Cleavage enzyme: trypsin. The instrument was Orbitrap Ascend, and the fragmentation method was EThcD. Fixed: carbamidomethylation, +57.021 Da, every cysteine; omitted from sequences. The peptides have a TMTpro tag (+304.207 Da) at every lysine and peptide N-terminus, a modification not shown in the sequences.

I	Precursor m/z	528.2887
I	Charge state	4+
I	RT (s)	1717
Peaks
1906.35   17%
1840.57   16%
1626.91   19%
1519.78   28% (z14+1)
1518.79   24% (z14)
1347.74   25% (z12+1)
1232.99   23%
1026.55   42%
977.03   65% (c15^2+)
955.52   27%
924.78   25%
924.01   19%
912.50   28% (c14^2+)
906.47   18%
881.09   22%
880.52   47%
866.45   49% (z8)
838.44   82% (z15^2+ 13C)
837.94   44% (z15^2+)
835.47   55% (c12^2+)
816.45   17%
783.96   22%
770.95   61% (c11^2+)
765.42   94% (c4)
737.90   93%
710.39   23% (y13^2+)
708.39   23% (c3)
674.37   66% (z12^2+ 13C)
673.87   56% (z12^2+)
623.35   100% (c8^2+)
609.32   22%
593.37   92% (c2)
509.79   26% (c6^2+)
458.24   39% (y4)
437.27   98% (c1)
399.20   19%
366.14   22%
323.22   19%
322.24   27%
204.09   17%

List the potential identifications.
DRDGRPQVVPVEGPER 99%

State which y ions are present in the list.
y4 and y13.